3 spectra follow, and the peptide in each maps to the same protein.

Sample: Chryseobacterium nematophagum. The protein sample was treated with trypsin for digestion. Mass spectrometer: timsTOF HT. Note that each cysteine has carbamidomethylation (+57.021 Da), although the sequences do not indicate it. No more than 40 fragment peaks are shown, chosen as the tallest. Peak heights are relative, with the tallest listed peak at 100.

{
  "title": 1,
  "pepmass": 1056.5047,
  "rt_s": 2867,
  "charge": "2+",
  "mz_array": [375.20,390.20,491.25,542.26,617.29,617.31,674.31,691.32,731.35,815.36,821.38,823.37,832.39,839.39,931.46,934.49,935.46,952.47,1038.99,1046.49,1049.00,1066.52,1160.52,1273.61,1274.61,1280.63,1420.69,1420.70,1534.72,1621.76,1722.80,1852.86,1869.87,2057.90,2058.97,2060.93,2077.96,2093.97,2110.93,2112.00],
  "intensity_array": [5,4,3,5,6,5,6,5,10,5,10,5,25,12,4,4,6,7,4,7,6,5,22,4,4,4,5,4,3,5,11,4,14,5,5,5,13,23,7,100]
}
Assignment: ELFTSNFINDVTNNQNNK
Confidence: very strong
Marked peaks: y3 (375.20) | b3 (390.20) | b4 (491.25) | y5 (617.31) | b6-H2O (674.31) | y6 (731.35) | y7-NH3 (815.36) | b7-H2O (821.38) | y7 (832.39) | b7 (839.39) | y8 (931.46) | y16++ (935.46) | b8 (952.47) | y9 (1046.49) | b9 (1066.52) | y10 (1160.52) | y11 (1273.61) | y11 isotope (1274.61) | b11 (1280.63) | y12 (1420.69) | y13 (1534.72) | y14 (1621.76) | y15 (1722.80) | y16-NH3 (1852.86) | y16 (1869.87) | precursor (2112.00)

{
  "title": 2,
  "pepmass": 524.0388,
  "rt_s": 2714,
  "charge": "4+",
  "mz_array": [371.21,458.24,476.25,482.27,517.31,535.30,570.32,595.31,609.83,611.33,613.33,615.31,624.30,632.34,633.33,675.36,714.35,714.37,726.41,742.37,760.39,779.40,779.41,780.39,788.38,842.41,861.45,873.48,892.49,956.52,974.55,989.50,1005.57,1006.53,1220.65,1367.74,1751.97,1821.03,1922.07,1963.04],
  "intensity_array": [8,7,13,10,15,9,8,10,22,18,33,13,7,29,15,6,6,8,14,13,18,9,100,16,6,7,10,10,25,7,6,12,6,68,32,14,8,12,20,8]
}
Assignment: INKQELFTINIFDQNKK
Confidence: very strong
Marked peaks: int FTIN (476.25) | y4 (517.31) | b9-H2O++ (535.30) | b5 (613.33) | y5-NH3 (615.31) | y5 (632.34) | y11-H2O++ (675.36) | b6 (726.41) | y6 (779.40) | b13-NH3++ (780.39) | b7 (873.48) | y7 (892.49) | b8-H2O (956.52) | y8-NH3 (989.50) | y8 (1006.53) | y10 (1220.65) | y11 (1367.74) | y16-NH3 (1963.04)

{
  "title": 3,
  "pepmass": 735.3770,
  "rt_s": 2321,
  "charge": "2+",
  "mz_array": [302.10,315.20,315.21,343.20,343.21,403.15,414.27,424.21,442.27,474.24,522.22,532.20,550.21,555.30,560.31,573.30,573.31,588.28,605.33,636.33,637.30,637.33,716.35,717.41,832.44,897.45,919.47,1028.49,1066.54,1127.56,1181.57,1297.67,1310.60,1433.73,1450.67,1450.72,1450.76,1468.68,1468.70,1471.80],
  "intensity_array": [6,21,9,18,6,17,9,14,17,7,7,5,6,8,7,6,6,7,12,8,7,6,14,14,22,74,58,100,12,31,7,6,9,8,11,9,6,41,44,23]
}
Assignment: ATGLVMYPNVNYK
Confidence: very strong
Marked peaks: a4 (315.20) | b4 (343.20) | a5 (414.27) | y3 (424.21) | b5 (442.27) | b6-H2O (555.30) | b6 (573.31) | int PNVNY (588.28) | y5 (637.33) | y7 (897.45) | y8 (1028.49) | y9 (1127.56) | y11 (1297.67)

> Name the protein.
T9SS C-terminal target domain-containing protein (D1632_09960, A0A3M7LEH2).

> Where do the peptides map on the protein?
ATGLVMYPNVNYK (84-96), ELFTSNFINDVTNNQNNK (300-317), INKQELFTINIFDQNKK (511-527).

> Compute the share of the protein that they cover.
7% of the sequence (48 out of 651 residues).